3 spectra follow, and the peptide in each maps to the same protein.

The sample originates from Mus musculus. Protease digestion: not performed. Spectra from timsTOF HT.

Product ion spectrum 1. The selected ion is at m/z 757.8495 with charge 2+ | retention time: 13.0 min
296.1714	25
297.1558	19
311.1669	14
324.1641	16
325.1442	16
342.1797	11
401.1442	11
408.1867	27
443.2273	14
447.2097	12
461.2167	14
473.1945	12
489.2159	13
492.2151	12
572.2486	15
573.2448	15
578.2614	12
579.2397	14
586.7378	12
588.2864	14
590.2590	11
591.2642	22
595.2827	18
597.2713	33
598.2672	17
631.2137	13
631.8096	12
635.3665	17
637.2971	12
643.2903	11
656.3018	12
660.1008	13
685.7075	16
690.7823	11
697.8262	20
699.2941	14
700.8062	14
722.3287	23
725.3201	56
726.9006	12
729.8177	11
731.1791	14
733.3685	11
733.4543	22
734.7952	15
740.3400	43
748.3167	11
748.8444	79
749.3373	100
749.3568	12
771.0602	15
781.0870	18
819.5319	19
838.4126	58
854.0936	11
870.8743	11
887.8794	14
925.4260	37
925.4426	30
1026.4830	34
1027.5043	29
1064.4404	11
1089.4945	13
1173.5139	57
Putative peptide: ANGVM(+15.99)TSIQDRYGS (secure)
Ion assignments:
296.1714	25	unassigned
297.1558	19	unassigned
311.1669	14	unassigned
324.1641	16	b(4)-H2O
325.1442	16	b(4)-NH3
342.1797	11	b(4)
401.1442	11	unassigned
408.1867	27	unassigned
443.2273	14	unassigned
447.2097	12	unassigned
461.2167	14	a(5)
473.1945	12	unassigned
489.2159	13	b(5)
492.2151	12	unassigned
572.2486	15	b(6)-H2O
573.2448	15	b(6)-NH3
578.2614	12	y(10)-H2O²⁺
579.2397	14	unassigned
586.7378	12	unassigned
588.2864	14	unassigned
590.2590	11	b(6)
591.2642	22	unassigned
595.2827	18	b(11)²⁺
597.2713	33	y(5)
598.2672	17	unassigned
631.2137	13	unassigned
631.8096	12	unassigned
635.3665	17	unassigned
637.2971	12	unassigned
643.2903	11	unassigned
656.3018	12	y(12)-H2O²⁺
660.1008	13	unassigned
685.7075	16	unassigned
690.7823	11	unassigned
697.8262	20	unassigned
699.2941	14	unassigned
700.8062	14	unassigned
722.3287	23	y(13)²⁺
725.3201	56	y(6)
726.9006	12	unassigned
729.8177	11	unassigned
731.1791	14	unassigned
733.3685	11	unassigned
733.4543	22	unassigned
734.7952	15	unassigned
740.3400	43	unassigned
748.3167	11	unassigned
748.8444	79	precursor-H2O²⁺
749.3373	100	precursor-NH3²⁺
749.3568	12	unassigned
771.0602	15	unassigned
781.0870	18	unassigned
819.5319	19	unassigned
838.4126	58	y(7)
854.0936	11	unassigned
870.8743	11	unassigned
887.8794	14	unassigned
925.4260	37	unassigned
925.4426	30	y(8)
1026.4830	34	y(9)
1027.5043	29	unassigned
1064.4404	11	unassigned
1089.4945	13	unassigned
1173.5139	57	y(10)

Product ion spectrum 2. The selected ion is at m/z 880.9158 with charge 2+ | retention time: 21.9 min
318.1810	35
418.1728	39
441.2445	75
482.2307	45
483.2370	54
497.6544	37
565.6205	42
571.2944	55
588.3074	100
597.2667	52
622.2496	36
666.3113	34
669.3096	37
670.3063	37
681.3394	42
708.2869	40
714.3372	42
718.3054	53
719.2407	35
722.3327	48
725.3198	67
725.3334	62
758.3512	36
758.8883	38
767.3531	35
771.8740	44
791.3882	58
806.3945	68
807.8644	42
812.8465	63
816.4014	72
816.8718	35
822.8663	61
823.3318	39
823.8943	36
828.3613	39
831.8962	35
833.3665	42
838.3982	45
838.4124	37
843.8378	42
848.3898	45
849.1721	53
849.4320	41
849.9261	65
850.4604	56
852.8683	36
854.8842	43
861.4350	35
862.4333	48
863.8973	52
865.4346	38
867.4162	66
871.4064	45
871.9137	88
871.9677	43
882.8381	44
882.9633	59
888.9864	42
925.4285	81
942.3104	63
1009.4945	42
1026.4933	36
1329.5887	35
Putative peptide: VFANGVM(+15.99)TSIQDRYGS (secure)
Ion assignments:
318.1810	35	b(3)
418.1728	39	internal NGVM(+15.99)
441.2445	75	unassigned
482.2307	45	y(4)
483.2370	54	unassigned
497.6544	37	unassigned
565.6205	42	unassigned
571.2944	55	b(6)-NH3
588.3074	100	b(6)
597.2667	52	y(5)
622.2496	36	unassigned
666.3113	34	unassigned
669.3096	37	unassigned
670.3063	37	unassigned
681.3394	42	unassigned
708.2869	40	y(6)-NH3
714.3372	42	unassigned
718.3054	53	unassigned
719.2407	35	unassigned
722.3327	48	y(13)²⁺
725.3198	67	y(6)
725.3334	62	unassigned
758.3512	36	unassigned
758.8883	38	unassigned
767.3531	35	unassigned
771.8740	44	unassigned
791.3882	58	unassigned
806.3945	68	unassigned
807.8644	42	unassigned
812.8465	63	unassigned
816.4014	72	unassigned
816.8718	35	unassigned
822.8663	61	y(15)-NH3²⁺
823.3318	39	unassigned
823.8943	36	unassigned
828.3613	39	unassigned
831.8962	35	unassigned
833.3665	42	unassigned
838.3982	45	unassigned
838.4124	37	y(7)
843.8378	42	unassigned
848.3898	45	unassigned
849.1721	53	unassigned
849.4320	41	unassigned
849.9261	65	unassigned
850.4604	56	unassigned
852.8683	36	unassigned
854.8842	43	unassigned
861.4350	35	unassigned
862.4333	48	unassigned
863.8973	52	unassigned
865.4346	38	unassigned
867.4162	66	unassigned
871.4064	45	unassigned
871.9137	88	precursor-H2O²⁺
871.9677	43	unassigned
882.8381	44	unassigned
882.9633	59	unassigned
888.9864	42	unassigned
925.4285	81	y(8)
942.3104	63	unassigned
1009.4945	42	unassigned
1026.4933	36	y(9)
1329.5887	35	y(12)

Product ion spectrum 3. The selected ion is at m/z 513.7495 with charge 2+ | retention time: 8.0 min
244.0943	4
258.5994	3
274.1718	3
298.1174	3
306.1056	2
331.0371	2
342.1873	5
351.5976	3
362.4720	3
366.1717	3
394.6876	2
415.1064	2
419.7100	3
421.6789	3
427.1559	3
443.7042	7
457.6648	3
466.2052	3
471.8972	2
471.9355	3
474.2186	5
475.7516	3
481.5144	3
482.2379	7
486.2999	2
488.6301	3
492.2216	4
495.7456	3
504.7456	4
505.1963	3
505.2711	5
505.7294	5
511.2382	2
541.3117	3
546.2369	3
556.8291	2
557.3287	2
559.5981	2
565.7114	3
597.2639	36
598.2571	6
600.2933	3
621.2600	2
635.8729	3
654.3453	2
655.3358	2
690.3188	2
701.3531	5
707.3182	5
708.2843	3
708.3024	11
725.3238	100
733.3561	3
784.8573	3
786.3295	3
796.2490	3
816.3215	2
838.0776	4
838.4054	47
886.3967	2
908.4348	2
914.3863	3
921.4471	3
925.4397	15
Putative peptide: TSIQDRYGS (secure)
Ion assignments:
244.0943	4	internal QD
258.5994	3	unassigned
274.1718	3	unassigned
298.1174	3	unassigned
306.1056	2	unassigned
331.0371	2	unassigned
342.1873	5	unassigned
351.5976	3	unassigned
362.4720	3	unassigned
366.1717	3	unassigned
394.6876	2	unassigned
415.1064	2	unassigned
419.7100	3	y(7)²⁺
421.6789	3	unassigned
427.1559	3	unassigned
443.7042	7	unassigned
457.6648	3	unassigned
466.2052	3	unassigned
471.8972	2	unassigned
471.9355	3	unassigned
474.2186	5	unassigned
475.7516	3	unassigned
481.5144	3	unassigned
482.2379	7	y(4)
486.2999	2	unassigned
488.6301	3	unassigned
492.2216	4	internal DRYG
495.7456	3	unassigned
504.7456	4	precursor-H2O²⁺
505.1963	3	unassigned
505.2711	5	unassigned
505.7294	5	unassigned
511.2382	2	unassigned
541.3117	3	unassigned
546.2369	3	unassigned
556.8291	2	unassigned
557.3287	2	unassigned
559.5981	2	unassigned
565.7114	3	unassigned
597.2639	36	y(5)
598.2571	6	unassigned
600.2933	3	unassigned
621.2600	2	unassigned
635.8729	3	unassigned
654.3453	2	unassigned
655.3358	2	unassigned
690.3188	2	unassigned
701.3531	5	b(6)
707.3182	5	y(6)-H2O
708.2843	3	unassigned
708.3024	11	y(6)-NH3
725.3238	100	y(6)
733.3561	3	unassigned
784.8573	3	unassigned
786.3295	3	unassigned
796.2490	3	unassigned
816.3215	2	unassigned
838.0776	4	unassigned
838.4054	47	y(7)
886.3967	2	unassigned
908.4348	2	unassigned
914.3863	3	unassigned
921.4471	3	b(8)
925.4397	15	y(8)

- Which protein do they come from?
  ADP-ribosylation factor GTPase-activating protein 3 (Arfgap3, Q9D8S3).

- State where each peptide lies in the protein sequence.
  VFANGVMTSIQDRYGS (508-523), ANGVMTSIQDRYGS (510-523), TSIQDRYGS (515-523).

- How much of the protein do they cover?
  Out of 523 residues, 16; that is 3%.